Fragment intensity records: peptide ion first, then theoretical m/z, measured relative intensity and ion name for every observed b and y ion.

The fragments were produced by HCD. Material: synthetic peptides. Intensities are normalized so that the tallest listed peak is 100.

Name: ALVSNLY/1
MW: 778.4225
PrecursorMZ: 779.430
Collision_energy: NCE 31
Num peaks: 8
182.081 5 y1+
185.128 100 b2+
284.197 53 b3+
295.165 41 y2+
371.229 18 b4+
485.272 26 b5+
496.240 8 y4+
598.356 47 b6+

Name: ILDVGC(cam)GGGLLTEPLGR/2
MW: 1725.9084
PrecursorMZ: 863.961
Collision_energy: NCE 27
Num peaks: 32
175.119 4 y1+
227.175 22 b2+
232.140 14 y2+
342.202 82 b3+
345.224 3 y3+
441.271 14 b4+
442.277 100 y4+
498.292 10 b5+
571.320 31 y5+
615.319 8 y12++
643.830 11 y13++
658.323 9 b6+
672.367 50 y6+
693.364 18 y14++
715.344 4 b7+
750.877 10 y15++
772.366 3 b8+
785.452 45 y7+
807.419 7 y16++
829.387 12 b9+
898.536 10 y8+
942.471 13 b10+
955.557 16 y9+
1012.579 20 y10+
1055.555 6 b11+
1069.600 51 y11+
1156.603 3 b12+
1229.631 29 y12+
1285.646 6 b13+
1286.652 91 y13+
1385.721 12 y14+
1500.748 20 y15+

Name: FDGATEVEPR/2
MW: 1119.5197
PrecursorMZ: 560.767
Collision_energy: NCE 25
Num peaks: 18
175.119 2 y1+
263.103 51 b2+
272.172 39 y2+
320.124 40 b3+
365.690 5 y6++
391.161 20 b4+
401.214 23 y3+
487.233 2 y9++
492.209 5 b5+
500.283 34 y4+
621.251 4 b6+
629.325 42 y5+
720.320 3 b7+
730.373 100 y6+
801.410 12 y7+
849.362 3 b8+
858.432 79 y8+
973.458 26 y9+

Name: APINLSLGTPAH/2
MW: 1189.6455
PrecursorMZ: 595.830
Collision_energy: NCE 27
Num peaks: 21
156.077 30 y1+
169.097 17 b2+
227.114 3 y2+
282.181 7 b3+
324.167 30 y3+
396.224 13 b4+
425.214 6 y4+
482.236 20 y5+
509.308 16 b5+
511.785 1 y10++
560.311 37 y11++
595.320 29 y6+
596.340 100 b6+
682.352 44 y7+
709.424 5 b7+
766.446 1 b8+
795.436 15 y8+
867.493 6 b9+
909.479 34 y9+
1022.563 16 y10+
1035.583 9 b11+

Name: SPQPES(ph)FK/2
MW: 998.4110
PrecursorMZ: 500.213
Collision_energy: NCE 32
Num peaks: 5
147.113 100 y1+
185.092 61 b2+
294.181 15 y2+
313.151 30 b3+
687.275 84 y5+